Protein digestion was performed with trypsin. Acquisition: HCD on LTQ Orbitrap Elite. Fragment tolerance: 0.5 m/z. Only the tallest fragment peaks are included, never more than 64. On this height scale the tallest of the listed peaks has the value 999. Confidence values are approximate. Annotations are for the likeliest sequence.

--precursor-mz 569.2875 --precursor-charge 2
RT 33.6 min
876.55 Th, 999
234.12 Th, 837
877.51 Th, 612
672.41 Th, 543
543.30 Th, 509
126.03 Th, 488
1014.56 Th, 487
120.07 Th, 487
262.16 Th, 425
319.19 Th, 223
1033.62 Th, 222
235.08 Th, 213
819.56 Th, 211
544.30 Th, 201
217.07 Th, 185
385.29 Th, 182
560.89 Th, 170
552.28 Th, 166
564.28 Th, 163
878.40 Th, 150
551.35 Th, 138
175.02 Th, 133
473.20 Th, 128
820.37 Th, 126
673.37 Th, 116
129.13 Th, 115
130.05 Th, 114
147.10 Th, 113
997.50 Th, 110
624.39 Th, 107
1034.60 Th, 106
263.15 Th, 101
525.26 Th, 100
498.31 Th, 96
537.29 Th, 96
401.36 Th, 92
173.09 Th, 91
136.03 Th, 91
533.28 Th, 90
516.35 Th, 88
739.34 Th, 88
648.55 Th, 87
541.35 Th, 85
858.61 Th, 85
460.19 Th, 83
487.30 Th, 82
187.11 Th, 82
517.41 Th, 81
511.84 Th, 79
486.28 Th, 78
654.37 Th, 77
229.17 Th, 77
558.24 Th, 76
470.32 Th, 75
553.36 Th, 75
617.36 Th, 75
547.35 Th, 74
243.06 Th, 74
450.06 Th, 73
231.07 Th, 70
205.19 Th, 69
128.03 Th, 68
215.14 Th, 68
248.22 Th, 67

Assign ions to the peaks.
m/z 175.02: y1 +R
m/z 385.29: y3 +PI
m/z 486.28: y4 +T
m/z 543.30: y5 +G
m/z 672.41: y6 +E
m/z 819.56: y7 +F
m/z 876.55: y8 +G
m/z 262.16: b2 +NF
m/z 319.19: b3 +G
m/z 654.37: y6-H2O
m/z 234.12: a2
m/z 120.07: imm(F)
m/z 544.30: y5 isotope
m/z 673.37: y6 isotope
m/z 820.37: y7 isotope
m/z 877.51: y8 isotope

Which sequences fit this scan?
NFGFEGTPIR
Estimated confidence: 99%

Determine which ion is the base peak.
The peak at m/z 876.55 is y8: the last 8 residues (GFEGTPIR), charge 1+.